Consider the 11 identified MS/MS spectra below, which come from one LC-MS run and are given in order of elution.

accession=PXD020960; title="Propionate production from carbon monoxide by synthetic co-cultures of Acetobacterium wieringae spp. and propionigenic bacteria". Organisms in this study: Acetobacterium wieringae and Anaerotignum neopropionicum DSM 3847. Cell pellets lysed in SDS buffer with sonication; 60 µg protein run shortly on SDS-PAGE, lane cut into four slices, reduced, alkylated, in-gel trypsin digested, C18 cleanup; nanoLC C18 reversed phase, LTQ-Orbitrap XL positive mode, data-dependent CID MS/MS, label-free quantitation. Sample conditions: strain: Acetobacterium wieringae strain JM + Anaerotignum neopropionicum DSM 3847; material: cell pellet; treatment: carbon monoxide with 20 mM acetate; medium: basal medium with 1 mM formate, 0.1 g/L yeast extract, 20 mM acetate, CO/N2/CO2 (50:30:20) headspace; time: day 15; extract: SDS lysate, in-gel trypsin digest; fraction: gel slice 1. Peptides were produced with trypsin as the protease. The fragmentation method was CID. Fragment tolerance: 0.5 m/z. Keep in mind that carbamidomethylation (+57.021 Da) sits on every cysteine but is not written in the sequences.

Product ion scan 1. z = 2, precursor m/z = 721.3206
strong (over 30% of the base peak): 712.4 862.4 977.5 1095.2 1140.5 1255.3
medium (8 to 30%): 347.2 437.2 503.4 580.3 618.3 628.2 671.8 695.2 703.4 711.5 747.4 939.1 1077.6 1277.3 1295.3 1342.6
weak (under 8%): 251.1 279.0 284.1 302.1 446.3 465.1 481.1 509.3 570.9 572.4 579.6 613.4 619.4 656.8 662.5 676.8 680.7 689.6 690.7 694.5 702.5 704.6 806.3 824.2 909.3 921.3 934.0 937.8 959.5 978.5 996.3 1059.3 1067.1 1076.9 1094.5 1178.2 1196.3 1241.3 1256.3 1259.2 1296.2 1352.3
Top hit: VSDYDDEDGVTVK
P(correct): 0.99
Modified residues: none | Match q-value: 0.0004
Peak labels:
mz,ion
347.2,y_3
446.3,y_4
503.4,y_5
618.3,y_6
747.4,y_7
862.4,y_8
977.5,y_9
1140.5,y_10
570.9,y_10++
1255.3,y_11
628.2,y_11++
1342.6,y_12
671.8,y_12++
302.1,b_3
465.1,b_4
580.3,b_5
695.2,b_6
824.2,b_7
939.1,b_8
996.3,b_9
1095.2,b_10
1196.3,b_11
1295.3,b_12
959.5,y_9-H2O
284.1,b_3-H2O
806.3,b_7-H2O
921.3,b_8-H2O
1277.3,b_12-H2O
437.2,a_4
712.4,p-H2O++
619.4,y_6 M+1
978.5,y_9 M+1
1256.3,y_11 M+1
1296.2,b_12 M+1

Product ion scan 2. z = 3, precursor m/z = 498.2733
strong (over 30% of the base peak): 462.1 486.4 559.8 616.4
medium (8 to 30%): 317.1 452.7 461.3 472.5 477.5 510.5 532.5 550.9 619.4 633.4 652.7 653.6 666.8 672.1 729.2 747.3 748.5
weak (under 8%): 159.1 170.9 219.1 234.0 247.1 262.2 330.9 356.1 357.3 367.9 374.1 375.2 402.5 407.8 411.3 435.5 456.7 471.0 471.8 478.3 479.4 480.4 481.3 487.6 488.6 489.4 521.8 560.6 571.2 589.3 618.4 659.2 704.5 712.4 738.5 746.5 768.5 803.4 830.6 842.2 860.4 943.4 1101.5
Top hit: CTIVDTGITASVKK
P(correct): 0.99
Modified residues: only the fixed ones | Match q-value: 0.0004
Peak labels:
mz,ion
461.3,y_4
532.5,y_5
633.4,y_6
317.1,y_6++
746.5,y_7
402.5,y_8++
452.7,y_9++
510.5,y_10++
559.8,y_11++
616.4,y_12++
666.8,y_13++
262.2,b_2
589.3,b_5
747.3,b_7
860.4,b_8
481.3,b_9++
550.9,y_11-H2O++
472.5,b_9-H2O++

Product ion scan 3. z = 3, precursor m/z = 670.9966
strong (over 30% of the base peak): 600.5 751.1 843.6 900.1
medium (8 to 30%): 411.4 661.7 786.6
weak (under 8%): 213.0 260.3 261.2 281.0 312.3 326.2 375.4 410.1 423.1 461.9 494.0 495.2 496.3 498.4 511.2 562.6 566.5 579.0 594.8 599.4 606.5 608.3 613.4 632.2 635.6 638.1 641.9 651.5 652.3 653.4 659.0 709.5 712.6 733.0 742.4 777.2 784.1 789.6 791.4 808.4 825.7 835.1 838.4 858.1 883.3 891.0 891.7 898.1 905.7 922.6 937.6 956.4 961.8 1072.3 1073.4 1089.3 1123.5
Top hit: VLLNACECEPILTADHR
P(correct): 0.99
Modified residues: only the fixed ones | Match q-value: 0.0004
Peak labels:
mz,ion
312.3,y_2
498.4,y_4
599.4,y_5
712.6,y_6
922.6,y_8
461.9,y_8++
606.5,y_10++
751.1,y_12++
786.6,y_13++
843.6,y_14++
900.1,y_15++
600.5,y_15+++
661.7,y_11-H2O++
653.4,b_6-H2O

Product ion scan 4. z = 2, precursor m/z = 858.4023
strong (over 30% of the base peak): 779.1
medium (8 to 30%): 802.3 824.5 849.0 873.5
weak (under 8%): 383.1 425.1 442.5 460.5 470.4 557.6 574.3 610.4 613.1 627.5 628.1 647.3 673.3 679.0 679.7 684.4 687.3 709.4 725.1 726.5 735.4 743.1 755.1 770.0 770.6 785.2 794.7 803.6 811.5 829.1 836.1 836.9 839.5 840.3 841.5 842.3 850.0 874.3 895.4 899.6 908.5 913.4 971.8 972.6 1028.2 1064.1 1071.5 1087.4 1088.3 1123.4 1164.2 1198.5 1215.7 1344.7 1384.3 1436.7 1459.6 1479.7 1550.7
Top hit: GTPDEQDVADLNELAK isolated at M+1
P(correct): 0.90
Modified residues: none
Peak labels:
mz,ion
574.3,y_5
687.3,y_6
802.3,y_7
873.5,y_8
972.6,y_9
1087.4,y_10
1215.7,y_11
1344.7,y_12
1459.6,y_13
779.1,y_14++
743.1,b_7
842.3,b_8
1028.2,b_10
610.4,b_6-H2O
725.1,b_7-H2O
824.5,b_8-H2O
895.4,b_9-H2O
1123.4,b_11-H2O
1550.7,b_15-H2O
849.0,p-H2O++
874.3,y_8 M+1
1088.3,y_10 M+1

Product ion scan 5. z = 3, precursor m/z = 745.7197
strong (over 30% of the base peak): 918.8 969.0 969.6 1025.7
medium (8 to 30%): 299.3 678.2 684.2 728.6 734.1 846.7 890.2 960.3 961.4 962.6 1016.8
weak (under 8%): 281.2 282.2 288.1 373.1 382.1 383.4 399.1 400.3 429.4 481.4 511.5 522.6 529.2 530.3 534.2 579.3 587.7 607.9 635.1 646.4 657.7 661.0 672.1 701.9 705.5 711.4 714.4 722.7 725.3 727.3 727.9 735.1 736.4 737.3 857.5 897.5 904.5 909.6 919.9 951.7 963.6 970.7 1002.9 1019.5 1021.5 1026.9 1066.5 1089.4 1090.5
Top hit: NALTGSSQYVGNWPGVTVEKK
P(correct): 0.99
Modified residues: none | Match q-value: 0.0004
Peak labels:
mz,ion
857.5,y_8
579.3,y_10++
607.9,y_11++
846.7,y_15++
890.2,y_16++
918.8,y_17++
969.0,y_18++
1025.7,y_19++
684.2,y_19+++
299.3,b_3
400.3,b_4
960.3,y_18-H2O++
1016.8,y_19-H2O++
678.2,y_19-H2O+++
281.2,b_3-H2O

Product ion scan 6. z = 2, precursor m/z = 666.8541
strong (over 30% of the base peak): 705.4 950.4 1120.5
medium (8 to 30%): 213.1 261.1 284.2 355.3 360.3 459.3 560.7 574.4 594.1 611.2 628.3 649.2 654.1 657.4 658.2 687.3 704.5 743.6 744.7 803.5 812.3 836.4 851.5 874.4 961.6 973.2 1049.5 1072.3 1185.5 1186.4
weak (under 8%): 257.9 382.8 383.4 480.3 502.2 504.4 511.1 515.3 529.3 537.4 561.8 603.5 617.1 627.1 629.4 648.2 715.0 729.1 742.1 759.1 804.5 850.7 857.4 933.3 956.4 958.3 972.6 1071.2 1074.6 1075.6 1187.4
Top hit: VIAVNMMDVVNK
P(correct): 0.99
Modified residues: none | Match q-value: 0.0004
Peak labels:
mz,ion
261.1,y_2
360.3,y_3
459.3,y_4
574.4,y_5
705.4,y_6
836.4,y_7
950.4,y_8
1049.5,y_9
1120.5,y_10
560.7,y_10++
213.1,b_2
284.2,b_3
628.3,b_6
874.4,b_8
687.3,y_6-H2O
480.3,b_5-NH3
857.4,b_8-NH3
956.4,b_9-NH3
355.3,a_4
629.4,b_6 M+1

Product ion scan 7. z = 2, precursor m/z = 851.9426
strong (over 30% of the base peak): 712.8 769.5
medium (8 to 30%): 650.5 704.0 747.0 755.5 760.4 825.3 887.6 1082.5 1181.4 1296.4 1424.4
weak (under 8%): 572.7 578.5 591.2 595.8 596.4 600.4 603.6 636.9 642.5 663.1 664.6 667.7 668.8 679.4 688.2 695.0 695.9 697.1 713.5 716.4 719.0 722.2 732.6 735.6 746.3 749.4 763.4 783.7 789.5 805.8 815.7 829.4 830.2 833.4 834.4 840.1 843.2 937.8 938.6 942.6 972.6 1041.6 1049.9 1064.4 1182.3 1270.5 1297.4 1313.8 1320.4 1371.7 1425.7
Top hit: IFATYTQEQVDKIF
P(correct): 0.99
Modified residues: none | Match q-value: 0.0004
Peak labels:
mz,ion
749.4,y_6
1270.5,y_10
1371.7,y_11
825.3,b_7
1082.5,b_9
1181.4,b_10
1296.4,b_11
1424.4,b_12
769.5,b_13++
1064.4,b_9-H2O
760.4,b_13-H2O++
712.8,b_12++ or y_12-H2O++
1182.3,b_10 M+1
1297.4,b_11 M+1

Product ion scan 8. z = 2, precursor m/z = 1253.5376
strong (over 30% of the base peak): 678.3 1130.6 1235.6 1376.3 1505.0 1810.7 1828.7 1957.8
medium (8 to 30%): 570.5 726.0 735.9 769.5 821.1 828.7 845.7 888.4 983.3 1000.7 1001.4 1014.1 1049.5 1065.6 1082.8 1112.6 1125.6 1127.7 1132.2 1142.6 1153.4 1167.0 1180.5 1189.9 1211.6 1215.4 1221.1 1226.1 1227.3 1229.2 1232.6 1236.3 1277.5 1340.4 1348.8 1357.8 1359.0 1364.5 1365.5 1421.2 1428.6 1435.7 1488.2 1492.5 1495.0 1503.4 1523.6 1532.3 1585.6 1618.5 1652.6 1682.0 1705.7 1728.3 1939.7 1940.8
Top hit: GSQFEEPLLEFSGACAGCGETPY
P(correct): 0.99
Modified residues: only the fixed ones | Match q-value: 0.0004
Peak labels:
mz,ion
726.0,y_6
1014.1,y_9
1142.6,y_11
1229.2,y_12
1376.3,y_13
1618.5,y_15
1828.7,y_17
1957.8,y_18
678.3,b_6
888.4,b_8
1001.4,b_9
1130.6,b_10
1277.5,b_11
1364.5,b_12
1492.5,b_14
1652.6,b_15
1939.7,y_18-H2O
983.3,b_9-H2O
1705.7,b_16-H2O
1365.5,b_12 M+1

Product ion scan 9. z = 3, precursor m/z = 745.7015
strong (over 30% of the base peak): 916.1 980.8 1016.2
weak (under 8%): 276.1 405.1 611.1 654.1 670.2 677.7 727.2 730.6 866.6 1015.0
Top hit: MPAHITANTGMDVLAHAVEAW
P(correct): 0.90
Modified residues: none | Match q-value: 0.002
Peak labels:
mz,ion
276.1,y_2
405.1,y_3
727.2,b_14++
916.1,b_18++
611.1,b_18+++
980.8,b_19++
654.1,b_19+++
1016.2,b_20++
677.7,b_20+++

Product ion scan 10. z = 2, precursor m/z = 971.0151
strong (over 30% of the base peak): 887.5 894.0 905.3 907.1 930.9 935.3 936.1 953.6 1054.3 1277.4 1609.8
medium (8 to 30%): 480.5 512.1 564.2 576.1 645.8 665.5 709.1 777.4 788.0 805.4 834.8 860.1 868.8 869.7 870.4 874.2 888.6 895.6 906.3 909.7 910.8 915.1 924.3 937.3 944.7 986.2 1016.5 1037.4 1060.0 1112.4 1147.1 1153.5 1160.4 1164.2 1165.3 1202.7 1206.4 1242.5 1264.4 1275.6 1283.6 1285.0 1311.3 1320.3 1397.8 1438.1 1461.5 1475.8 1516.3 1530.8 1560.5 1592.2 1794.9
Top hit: LPAVVAINEFPLDTEAEL
P(correct): 0.90
Modified residues: none | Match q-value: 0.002
Peak labels:
mz,ion
887.5,y_8
1277.4,y_11
1461.5,y_13
1560.5,y_14
907.1,b_9
1054.3,b_10
1264.4,b_12
1609.8,b_15
1037.4,b_10-NH3
888.6,y_8 M+1

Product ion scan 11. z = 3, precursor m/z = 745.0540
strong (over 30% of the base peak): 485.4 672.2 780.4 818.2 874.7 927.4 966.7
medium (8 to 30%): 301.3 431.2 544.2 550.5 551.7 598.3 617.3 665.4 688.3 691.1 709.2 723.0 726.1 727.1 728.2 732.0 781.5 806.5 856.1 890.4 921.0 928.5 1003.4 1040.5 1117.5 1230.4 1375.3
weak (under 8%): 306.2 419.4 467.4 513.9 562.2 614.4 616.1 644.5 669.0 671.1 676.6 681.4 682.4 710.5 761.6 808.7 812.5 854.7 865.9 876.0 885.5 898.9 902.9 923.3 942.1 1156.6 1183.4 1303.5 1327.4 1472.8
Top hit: NIGVETLENM(ox)IIEYLPSPGK
P(correct): 0.99
Modified residues: oxidation on M10 | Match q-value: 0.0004
Peak labels:
mz,ion
485.4,y_5
598.3,y_6
890.4,y_8
614.4,b_6
727.1,b_7
856.1,b_8
1117.5,b_10
1230.4,b_11
672.2,b_12++
1472.8,b_13
818.2,b_14++
874.7,b_15++
923.3,b_16++
966.7,b_17++
709.2,b_7-H2O
865.9,b_15-H2O++
1003.4,y_9 or y_18++
728.2,b_7 M+1